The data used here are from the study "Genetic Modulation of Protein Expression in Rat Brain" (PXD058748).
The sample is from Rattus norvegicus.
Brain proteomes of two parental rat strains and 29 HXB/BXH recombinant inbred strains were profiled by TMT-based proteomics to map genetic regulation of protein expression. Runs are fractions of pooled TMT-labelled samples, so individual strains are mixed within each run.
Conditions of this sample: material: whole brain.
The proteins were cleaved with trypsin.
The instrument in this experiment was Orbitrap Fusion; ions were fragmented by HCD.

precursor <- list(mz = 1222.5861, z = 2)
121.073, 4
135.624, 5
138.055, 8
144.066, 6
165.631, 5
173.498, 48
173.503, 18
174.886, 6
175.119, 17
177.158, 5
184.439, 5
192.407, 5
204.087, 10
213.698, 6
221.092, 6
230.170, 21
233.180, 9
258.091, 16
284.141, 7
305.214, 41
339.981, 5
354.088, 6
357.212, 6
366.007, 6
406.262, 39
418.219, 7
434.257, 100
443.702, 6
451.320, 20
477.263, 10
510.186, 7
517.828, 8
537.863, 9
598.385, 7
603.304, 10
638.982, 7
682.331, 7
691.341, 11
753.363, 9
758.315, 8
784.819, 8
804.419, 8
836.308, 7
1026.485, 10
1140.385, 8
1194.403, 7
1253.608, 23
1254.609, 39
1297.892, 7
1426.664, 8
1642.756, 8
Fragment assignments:
175.12: y1
418.22: y3
682.33: y5
753.36: y6
1026.49: y8
1253.61: y11
434.26: b1
691.34: b3
804.42: b4
406.26: a1
305.21: whole tag
Possible sequences:
  [TMTpro]-EPC[Carbamidomethyl]LSQGDGAVLC[Carbamidomethyl]ATYGWR, probability 0.99
Molecular formula: C99[13C]7H163N27[15N]2O33S2
Calculated monoisotopic mass: 2443.1585 Da
Precursor error: -0.4 ppm
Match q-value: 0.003
Source protein: Thrombospondin type-1 domain-containing protein 7A (Thsd7a, F1MA97)
Protein's organism: Rattus norvegicus
Measured neutral mass: 2443.158 Da